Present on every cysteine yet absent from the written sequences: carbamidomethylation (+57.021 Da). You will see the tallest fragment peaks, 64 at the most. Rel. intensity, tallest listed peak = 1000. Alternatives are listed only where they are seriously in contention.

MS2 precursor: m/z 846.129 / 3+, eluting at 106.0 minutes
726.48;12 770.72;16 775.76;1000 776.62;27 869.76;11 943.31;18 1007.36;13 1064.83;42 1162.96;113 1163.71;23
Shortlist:
- LVPVDQFVVNLETDLKPGQAPEK 0.90
Theoretical neutral mass: 2535.3585 Da
Intensity explained: 91%
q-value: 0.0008
Species: Mesomycoplasma hyopneumoniae
Observed mass: 2535.365 Da
Assigned peaks:
726.48;12[n/a] 770.72;16[n/a] 775.76;1000[y21^3] 776.62;27[n/a] 869.76;11[n/a] 943.31;18[n/a] 1007.36;13[n/a] 1064.83;42[y19^2] 1162.96;113[y21^2] 1163.71;23[n/a]

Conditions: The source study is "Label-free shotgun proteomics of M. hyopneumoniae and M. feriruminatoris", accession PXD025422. The study's record names Mesomycoplasma hyopneumoniae 232 and Mycoplasma feriruminatoris. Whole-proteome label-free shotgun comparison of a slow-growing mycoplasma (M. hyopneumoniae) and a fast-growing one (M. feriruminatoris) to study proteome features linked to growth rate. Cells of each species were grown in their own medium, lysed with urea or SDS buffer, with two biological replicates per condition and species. Recorded for this sample: strain: 232; material: cells; medium: Hayflick medium without glucose with 0.5% sodium pyruvate; time: 48 h growth. The proteins were cleaved with trypsin. Run on LTQ Orbitrap Velos, fragmented with CID. Fragments were measured at unit resolution, so match them within 0.5 m/z.